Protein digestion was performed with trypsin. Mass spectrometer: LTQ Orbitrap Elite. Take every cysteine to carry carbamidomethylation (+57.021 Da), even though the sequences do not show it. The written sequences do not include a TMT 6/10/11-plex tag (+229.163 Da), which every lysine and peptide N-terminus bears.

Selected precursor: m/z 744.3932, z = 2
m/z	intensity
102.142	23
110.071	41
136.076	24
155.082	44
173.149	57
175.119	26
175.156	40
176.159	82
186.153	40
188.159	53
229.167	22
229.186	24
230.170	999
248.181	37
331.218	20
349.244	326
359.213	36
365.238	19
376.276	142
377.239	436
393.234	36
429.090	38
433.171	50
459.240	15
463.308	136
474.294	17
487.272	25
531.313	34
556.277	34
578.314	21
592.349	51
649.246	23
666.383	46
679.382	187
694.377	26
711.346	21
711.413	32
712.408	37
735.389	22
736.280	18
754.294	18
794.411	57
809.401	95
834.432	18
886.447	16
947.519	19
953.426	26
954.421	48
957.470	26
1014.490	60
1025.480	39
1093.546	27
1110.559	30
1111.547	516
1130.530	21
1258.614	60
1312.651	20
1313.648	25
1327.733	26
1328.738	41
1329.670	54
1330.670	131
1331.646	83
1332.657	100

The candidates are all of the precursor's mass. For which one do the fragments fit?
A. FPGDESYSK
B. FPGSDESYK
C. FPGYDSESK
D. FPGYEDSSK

C, which is FPGYDSESK. Ion matches (b and y): 10 for A, 8 for B, 15 for C and 12 for D.

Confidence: very strong, 99%
Fragment matches: 136.076 [imm(Y)] | 155.082 [PG internal] | 230.170 [cleaved tag] | 349.244 [a1] | 376.276 [y1] | 377.239 [b1] | 433.171 [PGYD internal] | 463.308 [y2] | 474.294 [b2] | 531.313 [b3] | 556.277 [y8 2+] | 592.349 [y3] | 649.246 [PGYDSE internal] | 666.383 [a4] | 679.382 [y4] | 694.377 [b4] | 735.389 [p-H2O 2+] | 794.411 [y5] | 809.401 [b5] | 957.470 [y6] | 1014.490 [y7] | 1025.480 [b7] | 1093.546 [y8-H2O] | 1111.547 [y8]